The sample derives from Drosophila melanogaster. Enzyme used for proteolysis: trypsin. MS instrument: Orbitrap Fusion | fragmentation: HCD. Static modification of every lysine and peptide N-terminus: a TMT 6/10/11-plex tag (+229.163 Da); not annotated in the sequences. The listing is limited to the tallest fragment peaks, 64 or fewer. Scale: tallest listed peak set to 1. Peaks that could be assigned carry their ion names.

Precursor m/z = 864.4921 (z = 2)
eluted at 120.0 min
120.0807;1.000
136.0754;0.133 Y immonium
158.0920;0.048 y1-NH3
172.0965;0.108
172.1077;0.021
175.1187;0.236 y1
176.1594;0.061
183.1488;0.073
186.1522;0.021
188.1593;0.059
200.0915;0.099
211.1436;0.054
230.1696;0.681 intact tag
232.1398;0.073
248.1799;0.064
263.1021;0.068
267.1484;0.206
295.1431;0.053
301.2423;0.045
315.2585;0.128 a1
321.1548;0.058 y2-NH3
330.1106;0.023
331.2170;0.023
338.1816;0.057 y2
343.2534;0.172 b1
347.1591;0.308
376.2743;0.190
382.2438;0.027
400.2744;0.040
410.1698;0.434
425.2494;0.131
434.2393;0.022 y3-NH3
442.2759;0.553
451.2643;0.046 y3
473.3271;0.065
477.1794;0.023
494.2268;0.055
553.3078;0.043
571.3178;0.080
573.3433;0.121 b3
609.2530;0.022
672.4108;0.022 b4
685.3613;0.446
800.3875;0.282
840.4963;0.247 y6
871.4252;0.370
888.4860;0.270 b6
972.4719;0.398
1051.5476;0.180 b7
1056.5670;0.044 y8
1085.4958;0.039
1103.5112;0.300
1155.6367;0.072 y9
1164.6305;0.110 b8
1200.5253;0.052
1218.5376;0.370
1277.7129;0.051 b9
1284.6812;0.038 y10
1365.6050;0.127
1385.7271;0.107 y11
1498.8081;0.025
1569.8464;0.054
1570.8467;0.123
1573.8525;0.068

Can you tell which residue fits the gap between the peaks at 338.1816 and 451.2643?
The distance between the peaks is 113.0827, which fits the residue mass of leucine or isoleucine (L/I), 113.0841.

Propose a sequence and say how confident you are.
LTEVTDYIIIYR [very strong]

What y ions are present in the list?
y1, y2, y3, y6, y8, y9, y10 and y11.

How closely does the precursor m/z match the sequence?
Compared with the calculated m/z (864.4927), the error amounts to -0.7 ppm.

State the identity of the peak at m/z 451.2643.
m/z 451.2643 is assigned as y3, that is, the last 3 residues (IYR), charge 1+.

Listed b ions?
b1, b3, b4, b6, b7, b8 and b9.